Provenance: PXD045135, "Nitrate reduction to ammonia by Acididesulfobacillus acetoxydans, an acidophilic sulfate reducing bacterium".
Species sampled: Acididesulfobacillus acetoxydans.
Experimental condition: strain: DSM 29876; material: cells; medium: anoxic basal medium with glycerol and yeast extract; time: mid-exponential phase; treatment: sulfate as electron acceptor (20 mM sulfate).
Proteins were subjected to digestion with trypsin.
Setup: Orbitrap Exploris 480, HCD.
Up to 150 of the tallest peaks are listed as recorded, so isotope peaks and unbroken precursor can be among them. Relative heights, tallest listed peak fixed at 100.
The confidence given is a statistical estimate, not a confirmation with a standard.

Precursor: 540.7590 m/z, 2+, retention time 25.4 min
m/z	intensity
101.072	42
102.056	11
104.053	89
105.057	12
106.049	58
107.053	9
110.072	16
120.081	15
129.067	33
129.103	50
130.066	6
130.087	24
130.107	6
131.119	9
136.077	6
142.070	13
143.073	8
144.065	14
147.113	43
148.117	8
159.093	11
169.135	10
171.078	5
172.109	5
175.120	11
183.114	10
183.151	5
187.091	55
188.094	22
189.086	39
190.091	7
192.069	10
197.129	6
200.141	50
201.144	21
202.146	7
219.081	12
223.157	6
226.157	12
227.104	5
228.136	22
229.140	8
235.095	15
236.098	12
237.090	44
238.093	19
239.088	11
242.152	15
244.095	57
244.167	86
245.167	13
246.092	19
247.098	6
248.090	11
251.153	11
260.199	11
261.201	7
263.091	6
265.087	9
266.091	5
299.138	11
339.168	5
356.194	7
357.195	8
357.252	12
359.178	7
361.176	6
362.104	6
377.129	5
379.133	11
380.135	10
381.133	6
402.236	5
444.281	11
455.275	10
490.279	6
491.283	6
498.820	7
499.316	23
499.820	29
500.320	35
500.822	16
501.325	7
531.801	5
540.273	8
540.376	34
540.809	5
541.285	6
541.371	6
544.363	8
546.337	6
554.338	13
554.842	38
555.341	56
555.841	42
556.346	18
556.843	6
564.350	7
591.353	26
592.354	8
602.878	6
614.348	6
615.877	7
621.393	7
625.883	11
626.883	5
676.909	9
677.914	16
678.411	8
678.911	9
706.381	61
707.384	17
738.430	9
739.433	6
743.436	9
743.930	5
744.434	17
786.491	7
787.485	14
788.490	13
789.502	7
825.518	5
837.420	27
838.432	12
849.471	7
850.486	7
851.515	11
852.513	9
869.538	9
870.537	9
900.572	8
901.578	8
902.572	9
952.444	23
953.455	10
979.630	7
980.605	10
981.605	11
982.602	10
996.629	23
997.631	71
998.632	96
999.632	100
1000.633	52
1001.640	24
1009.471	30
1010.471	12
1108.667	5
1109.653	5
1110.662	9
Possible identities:
1. AGDMDFSLPK [0.99]
Modifications: none
Precursor error: +7.1 ppm
Matched intensity: 28%
Bonds covered: 9 of 9
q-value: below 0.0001
Protein match: AMP-dependent synthetase/ligase (DEACI_1867, A0A8S0WNC1)
Order taken from the database: none
Interpreted peaks: 101.07 = a2, 104.05 = M immonium, 105.06 = M immonium isotope, 120.08 = F immonium, 129.07 = b2, 129.10 = y1-H2O, 130.09 = y1-NH3, 130.11 = y1-H2O isotope, 147.11 = y1, 148.12 = y1 isotope, 226.16 = y2-H2O, 244.10 = b3, 244.17 = y2, 357.25 = y3, 362.10 = internal DMD, 444.28 = y4, 591.35 = y5, 592.35 = y5 isotope, 706.38 = y6, 707.38 = y6 isotope, 837.42 = y7, 952.44 = y8, 953.46 = y8 isotope, 1009.47 = y9, 1010.47 = y9 isotope